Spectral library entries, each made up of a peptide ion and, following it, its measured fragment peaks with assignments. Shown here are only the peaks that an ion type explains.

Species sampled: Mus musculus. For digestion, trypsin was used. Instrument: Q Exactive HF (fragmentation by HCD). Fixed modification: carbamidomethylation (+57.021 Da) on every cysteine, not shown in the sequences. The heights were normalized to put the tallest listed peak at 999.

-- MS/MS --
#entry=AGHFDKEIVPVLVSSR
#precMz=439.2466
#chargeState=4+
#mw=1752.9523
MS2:
110.072 <327> [imm(H)]
112.087 <34> [imm(R-NH3)]
120.081 <310> [imm(F)]
129.066 <39> [b2]
158.093 <244> [y1-NH3]
169.134 <325> [internal VP-CO]
175.072 <38> [internal SS]
175.119 <458> [y1]
185.165 <200> [internal IV-CO]
195.088 <38> [internal GH]
197.129 <186> [internal VP]
213.160 <66> [internal IV]
245.125 <150> [y2-NH3]
248.115 <54> [b3-H2O]
262.151 <121> [y2]
266.125 <280> [b3]
285.135 <38> [internal HF]
331.172 <78> [y3-H2O]
332.157 <126> [y3-NH3]
349.183 <999> [y3]
413.194 <70> [b4]
430.242 <86> [y4-H2O]
431.226 <52> [y4-NH3]
448.252 <966> [y4]
528.222 <120> [b5]
561.336 <479> [y5]
656.315 <63> [b6]
767.350 <109> [b7-H2O]
785.358 <101> [b7]
898.442 <126> [b8]
997.509 <105> [b9]
Estimated probability: 0.99